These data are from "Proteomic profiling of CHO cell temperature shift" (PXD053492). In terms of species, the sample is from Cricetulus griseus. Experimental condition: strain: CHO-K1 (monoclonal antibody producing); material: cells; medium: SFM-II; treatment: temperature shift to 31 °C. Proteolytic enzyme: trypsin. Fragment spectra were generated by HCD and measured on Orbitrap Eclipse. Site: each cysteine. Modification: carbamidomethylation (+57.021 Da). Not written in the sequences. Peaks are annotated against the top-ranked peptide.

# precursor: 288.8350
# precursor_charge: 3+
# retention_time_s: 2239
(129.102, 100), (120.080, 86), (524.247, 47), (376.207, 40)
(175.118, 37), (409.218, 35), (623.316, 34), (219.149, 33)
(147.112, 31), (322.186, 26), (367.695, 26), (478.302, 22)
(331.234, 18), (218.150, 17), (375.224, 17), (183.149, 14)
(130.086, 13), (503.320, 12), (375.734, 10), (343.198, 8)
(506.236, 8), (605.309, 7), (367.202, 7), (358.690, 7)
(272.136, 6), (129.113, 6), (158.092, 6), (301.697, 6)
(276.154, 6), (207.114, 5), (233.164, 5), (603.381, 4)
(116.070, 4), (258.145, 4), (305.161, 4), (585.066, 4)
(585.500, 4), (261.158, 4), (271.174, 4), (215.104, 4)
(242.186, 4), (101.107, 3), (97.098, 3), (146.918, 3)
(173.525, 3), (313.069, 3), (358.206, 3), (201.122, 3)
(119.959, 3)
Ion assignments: 101.11 imm(K) | 120.08 imm(F) | 129.11 imm(R) | 158.09 y(1)-NH3 | 175.12 y(1) | 215.10 int VD | 242.19 b(2) | 305.16 y(2)-NH3 | 322.19 y(2) | 343.20 int KVD | 367.20 y(6)-H2O²⁺ | 367.70 y(6)-NH3²⁺ | 376.21 y(6)²⁺ | 409.22 y(3) | 506.24 y(4)-H2O | 524.25 y(4) | 605.31 y(5)-H2O | 623.32 y(5)
Assignment: LKVDSFR
Estimated confidence: 0.99
PTMs: none
Elemental formula: C39H65N11O11
Mass error: -3.8 ppm
Bond coverage: 6 of 6
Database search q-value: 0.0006
Protein: Proteasome activator complex subunit 3 (Psme3, G3HLZ2)
Taxon: Cricetulus griseus